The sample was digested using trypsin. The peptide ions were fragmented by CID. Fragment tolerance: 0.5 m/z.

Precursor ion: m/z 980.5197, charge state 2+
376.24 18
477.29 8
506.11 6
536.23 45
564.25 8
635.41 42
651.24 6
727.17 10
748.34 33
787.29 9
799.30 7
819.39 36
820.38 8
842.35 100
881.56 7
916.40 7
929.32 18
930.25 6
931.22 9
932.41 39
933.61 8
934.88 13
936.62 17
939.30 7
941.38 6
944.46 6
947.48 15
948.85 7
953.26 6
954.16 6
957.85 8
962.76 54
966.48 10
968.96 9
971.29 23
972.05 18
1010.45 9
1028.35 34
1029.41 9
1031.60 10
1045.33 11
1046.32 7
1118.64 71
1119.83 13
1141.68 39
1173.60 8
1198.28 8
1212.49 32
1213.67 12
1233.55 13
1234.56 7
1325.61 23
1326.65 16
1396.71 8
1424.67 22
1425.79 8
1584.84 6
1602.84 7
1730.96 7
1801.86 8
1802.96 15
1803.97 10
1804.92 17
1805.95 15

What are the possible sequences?
* (+229.16)-SC(+57.02)SYDSVLALVC(+57.02)K(+229.16) [0.99]

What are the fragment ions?
376.24 = y1 +K(+229.16), 635.41 = y3 +VC(+57.02), 748.34 = y4 +L, 819.39 = y5 +A, 932.41 = y6 +L, 1031.60 = y7 +V, 1118.64 = y8 +S, 1233.55 = y9 +D, 477.29 = b2 +(+229.16)-SC(+57.02), 564.25 = b3 +S, 727.17 = b4 +Y, 842.35 = b5 +D, 929.32 = b6 +S, 1028.35 = b7 +V, 1212.49 = b9 +LA, 1325.61 = b10 +L, 1424.67 = b11 +V, 1584.84 = b12 +C(+57.02), 1010.45 = b7-H2O, 536.23 = y2 or a3, 971.29 = precursor-H2O++, 820.38 = y5 isotope, 930.25 = b6 isotope, 933.61 = y6 isotope, 1029.41 = b7 isotope, 1119.83 = y8 isotope, 1213.67 = b9 isotope, 1234.56 = y9 isotope, 1326.65 = b10 isotope, 1425.79 = b11 isotope

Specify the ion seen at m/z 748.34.
m/z 748.34 corresponds to y4, i.e. the last 4 residues (LVCK), charge 1+.

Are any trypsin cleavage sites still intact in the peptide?
None.